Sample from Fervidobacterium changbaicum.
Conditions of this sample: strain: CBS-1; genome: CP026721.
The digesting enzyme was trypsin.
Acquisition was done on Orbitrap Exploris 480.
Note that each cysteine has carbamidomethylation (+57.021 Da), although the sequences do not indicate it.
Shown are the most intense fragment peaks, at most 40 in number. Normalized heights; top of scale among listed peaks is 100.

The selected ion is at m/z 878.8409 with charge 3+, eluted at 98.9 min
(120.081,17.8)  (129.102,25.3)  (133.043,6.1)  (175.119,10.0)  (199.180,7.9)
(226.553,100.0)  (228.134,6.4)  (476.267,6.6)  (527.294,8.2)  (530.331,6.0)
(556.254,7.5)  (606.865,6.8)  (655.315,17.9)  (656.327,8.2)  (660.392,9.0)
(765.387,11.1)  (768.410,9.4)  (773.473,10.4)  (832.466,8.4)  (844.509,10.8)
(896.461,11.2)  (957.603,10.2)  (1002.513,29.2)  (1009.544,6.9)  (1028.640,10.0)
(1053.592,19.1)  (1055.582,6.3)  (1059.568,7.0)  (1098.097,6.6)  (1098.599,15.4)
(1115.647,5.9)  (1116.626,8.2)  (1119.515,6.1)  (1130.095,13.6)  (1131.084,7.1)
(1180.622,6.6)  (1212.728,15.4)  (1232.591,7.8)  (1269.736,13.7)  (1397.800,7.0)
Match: LKANLEVDVAIAGAGPSALALAIELSK
P(correct): 90%
Also possible: none
Mods: none
Molecular formula: C118H204N30O37
Precursor neutral mass: 2633.501 Da
Order not shown by the fragments: L1-A10, I11-A12, G13-A14, A22-I23, E24-K27
Peak identities:
(120.081,17.8)[none]  (129.102,25.3)[y1-H2O]  (133.043,6.1)[none]  (175.119,10.0)[none]  (199.180,7.9)[none]
(226.553,100.0)[none]  (228.134,6.4)[none]  (476.267,6.6)[y4]  (527.294,8.2)[b10²⁺]  (530.331,6.0)[none]
(556.254,7.5)[none]  (606.865,6.8)[y12²⁺]  (655.315,17.9)[none]  (656.327,8.2)[none]  (660.392,9.0)[y6]
(765.387,11.1)[none]  (768.410,9.4)[none]  (773.473,10.4)[y7]  (832.466,8.4)[none]  (844.509,10.8)[y8]
(896.461,11.2)[none]  (957.603,10.2)[y9]  (1002.513,29.2)[none]  (1009.544,6.9)[none]  (1028.640,10.0)[y10]
(1053.592,19.1)[b10]  (1055.582,6.3)[none]  (1059.568,7.0)[none]  (1098.097,6.6)[none]  (1098.599,15.4)[none]
(1115.647,5.9)[y11]  (1116.626,8.2)[none]  (1119.515,6.1)[none]  (1130.095,13.6)[none]  (1131.084,7.1)[none]
(1180.622,6.6)[none]  (1212.728,15.4)[y12]  (1232.591,7.8)[none]  (1269.736,13.7)[y13]  (1397.800,7.0)[y15]